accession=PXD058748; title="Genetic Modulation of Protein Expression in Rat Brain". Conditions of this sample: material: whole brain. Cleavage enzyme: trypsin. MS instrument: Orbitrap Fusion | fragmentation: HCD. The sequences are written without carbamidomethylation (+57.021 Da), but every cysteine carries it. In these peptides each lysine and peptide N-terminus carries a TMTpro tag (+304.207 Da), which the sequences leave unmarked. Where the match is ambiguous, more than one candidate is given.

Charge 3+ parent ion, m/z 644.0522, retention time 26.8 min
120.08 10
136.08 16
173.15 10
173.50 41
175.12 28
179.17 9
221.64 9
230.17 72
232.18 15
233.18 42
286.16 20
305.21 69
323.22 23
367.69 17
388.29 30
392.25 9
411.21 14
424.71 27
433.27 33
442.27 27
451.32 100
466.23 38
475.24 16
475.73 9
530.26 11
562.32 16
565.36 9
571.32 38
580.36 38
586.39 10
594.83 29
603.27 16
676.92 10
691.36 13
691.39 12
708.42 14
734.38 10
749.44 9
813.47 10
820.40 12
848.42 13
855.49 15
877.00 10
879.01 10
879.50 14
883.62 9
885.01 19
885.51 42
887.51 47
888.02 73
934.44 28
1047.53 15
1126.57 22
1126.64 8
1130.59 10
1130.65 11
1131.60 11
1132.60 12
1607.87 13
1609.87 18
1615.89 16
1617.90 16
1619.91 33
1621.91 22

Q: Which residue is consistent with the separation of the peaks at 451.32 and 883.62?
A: The gap amounts to 432.30; the matching residue is lysine (K) with a TMTpro tag at residue mass 432.30.

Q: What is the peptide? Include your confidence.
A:
  QEEENIKK	secure, 99%

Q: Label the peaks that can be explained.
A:
* 451.32 = y1+
* 883.62 = y2+
* 749.44 = y7++
* 433.27 = b1+
* 562.32 = b2+
* 691.36 = b3+
* 820.40 = b4+
* 934.44 = b5+
* 1047.53 = b6+
* 305.21 = cleaved tag

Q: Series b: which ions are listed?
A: b1, b2, b3, b4, b5 and b6.

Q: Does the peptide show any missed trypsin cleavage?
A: 1, after K7.

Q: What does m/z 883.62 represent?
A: The m/z 883.62 peak is y2+, meaning the last 2 residues (KK), charge 1+.

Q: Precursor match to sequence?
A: Using the theoretical m/z of 644.0524, one obtains an error of -0.3 ppm.